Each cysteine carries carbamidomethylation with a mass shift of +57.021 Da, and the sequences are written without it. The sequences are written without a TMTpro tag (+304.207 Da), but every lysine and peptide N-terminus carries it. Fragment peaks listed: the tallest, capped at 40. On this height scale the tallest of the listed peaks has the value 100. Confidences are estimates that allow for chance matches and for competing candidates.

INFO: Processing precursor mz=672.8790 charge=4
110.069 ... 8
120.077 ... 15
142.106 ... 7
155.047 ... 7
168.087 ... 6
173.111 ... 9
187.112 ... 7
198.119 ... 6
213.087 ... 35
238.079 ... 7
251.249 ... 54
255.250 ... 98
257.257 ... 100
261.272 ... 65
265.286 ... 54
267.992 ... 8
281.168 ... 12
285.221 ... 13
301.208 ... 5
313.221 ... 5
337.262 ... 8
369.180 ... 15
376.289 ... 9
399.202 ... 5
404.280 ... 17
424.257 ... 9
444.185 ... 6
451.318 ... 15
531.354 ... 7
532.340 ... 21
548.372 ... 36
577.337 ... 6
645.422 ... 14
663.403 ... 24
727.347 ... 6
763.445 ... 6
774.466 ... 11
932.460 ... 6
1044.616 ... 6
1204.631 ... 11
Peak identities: 548.372 = y2 | 663.403 = y3 | 532.340 = b2 | 404.280 = b1 | 451.318 = y1 | 645.422 = b3 | 774.466 = b4 | 1204.631 = b8 | 376.289 = a1
Putative peptide: VQIEAAQCPDVVVAQIDPK (confidence 99%)
Molecular formula: C106[13C]14H200N26[15N]4O36S
Theoretical neutral mass: 2687.4813 Da
Error: +2.1 ppm
Cleavages seen: 8 of 18
From protein: Gem-associated protein 2 (Gemin2, G3HGF8)
Residues: 45-63
Species: Cricetulus griseus
Measured neutral mass: 2687.487 Da
Order not shown by the fragments: A5-C8, P9-I16

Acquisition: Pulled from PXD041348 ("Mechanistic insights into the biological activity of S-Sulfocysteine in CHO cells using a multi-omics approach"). Origin (species): Cricetulus griseus. Sample details: run type: fraction series; strain: CHO-K1 GS; material: cells; extract: tryptic peptides, high pH reversed-phase fraction; fraction: fraction 2. enzyme=trypsin. For these measurements the instrument was timsTOF Pro.